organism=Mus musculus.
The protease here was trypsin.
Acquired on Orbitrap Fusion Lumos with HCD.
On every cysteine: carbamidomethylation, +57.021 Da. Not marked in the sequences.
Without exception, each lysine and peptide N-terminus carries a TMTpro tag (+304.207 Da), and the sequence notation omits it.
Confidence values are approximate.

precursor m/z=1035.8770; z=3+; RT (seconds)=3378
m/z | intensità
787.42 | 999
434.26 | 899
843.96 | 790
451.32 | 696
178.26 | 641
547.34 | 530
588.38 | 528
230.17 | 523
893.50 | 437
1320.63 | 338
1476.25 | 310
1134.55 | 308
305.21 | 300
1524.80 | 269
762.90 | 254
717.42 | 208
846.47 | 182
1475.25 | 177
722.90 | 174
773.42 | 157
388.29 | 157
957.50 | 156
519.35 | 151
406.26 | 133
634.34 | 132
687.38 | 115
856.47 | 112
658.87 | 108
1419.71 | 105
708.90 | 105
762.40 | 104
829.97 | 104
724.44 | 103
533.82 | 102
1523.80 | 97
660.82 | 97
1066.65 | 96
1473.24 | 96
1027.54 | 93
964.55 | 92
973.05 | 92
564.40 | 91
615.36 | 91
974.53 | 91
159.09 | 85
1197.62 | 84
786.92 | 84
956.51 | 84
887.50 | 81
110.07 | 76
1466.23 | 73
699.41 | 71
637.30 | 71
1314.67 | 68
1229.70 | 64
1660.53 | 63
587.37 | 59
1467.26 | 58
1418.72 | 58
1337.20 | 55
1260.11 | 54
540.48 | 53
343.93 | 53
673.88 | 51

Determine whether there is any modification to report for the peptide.
Negative.

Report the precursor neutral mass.
Neutral mass = 3 × (m/z − 1.00728) = 3104.609 Da.

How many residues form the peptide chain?
Residue count: 18.

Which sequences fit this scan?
{"EAEKYSGAELVWCQEEHK": 0.99}

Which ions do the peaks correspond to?
110.07 -> Imm-H, 159.09 -> Imm-W, 305.21 -> cleaved tag, 406.26 -> a1, 434.26 -> b1, 451.32 -> y1, 533.82 -> b4++, 588.38 -> y2, 615.36 -> b5++, 634.34 -> b3, 658.87 -> b6++, 660.82 -> y7++, 687.38 -> b7++, 699.41 -> y3-H2O, 717.42 -> y3, 722.90 -> b8++, 787.42 -> b9++, 843.96 -> b10++, 846.47 -> y4, 893.50 -> b11++, 956.51 -> y5-H2O, 957.50 -> y5-NH3, 974.53 -> y5, 1134.55 -> y6, 1229.70 -> b5, 1320.63 -> y7, 1419.71 -> y8

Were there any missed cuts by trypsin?
1, after K4.

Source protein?
2-oxoglutarate dehydrogenase-like, mitochondrial (Ogdhl, E9Q7L0), residues 949 to 966.